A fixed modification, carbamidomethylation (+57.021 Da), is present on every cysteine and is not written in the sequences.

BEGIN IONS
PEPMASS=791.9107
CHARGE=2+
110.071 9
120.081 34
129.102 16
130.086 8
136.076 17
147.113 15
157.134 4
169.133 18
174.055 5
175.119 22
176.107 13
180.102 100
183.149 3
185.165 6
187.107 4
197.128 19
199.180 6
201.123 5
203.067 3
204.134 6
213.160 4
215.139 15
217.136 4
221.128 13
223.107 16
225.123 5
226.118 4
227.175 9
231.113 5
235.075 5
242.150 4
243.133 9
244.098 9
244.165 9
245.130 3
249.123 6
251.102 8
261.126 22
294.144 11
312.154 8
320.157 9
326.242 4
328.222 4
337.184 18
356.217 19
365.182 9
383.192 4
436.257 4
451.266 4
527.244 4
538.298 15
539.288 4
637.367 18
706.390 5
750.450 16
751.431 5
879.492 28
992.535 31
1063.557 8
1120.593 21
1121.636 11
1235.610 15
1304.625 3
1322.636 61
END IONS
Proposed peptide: LM[Oxidation]SDGALEIVSLYR
Estimated confidence: almost certain
PTMs: oxidation on M2 | Precursor mass error: -0.3 ppm | Bond coverage: 7 of 13 | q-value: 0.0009 | Measured neutral mass: 1581.807 Da | Order not fixed by the main ion series: L1-M2, S3-L7, L12-Y13
Assigned peaks:
  136.076 Imm-Y
  175.119 y1
  197.128 b2-CH4SO
  261.126 b2
  451.266 y3
  527.244 b6-CH4SO
  538.298 y4
  637.367 y5
  750.450 y6
  879.492 y7

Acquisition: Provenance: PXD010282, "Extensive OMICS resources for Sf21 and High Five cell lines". The study covers Spodoptera frugiperda and Trichoplusia ni. The sample: strain: Sf21; material: cells; extract: tryptic peptides, high pH reversed-phase prefractionated; method: MaxQuant Andromeda peak list, HCD FTMS. The proteins had been digested by trypsin. Processing: isotope clusters collapsed and converted to charge 1; other peaks left as measured.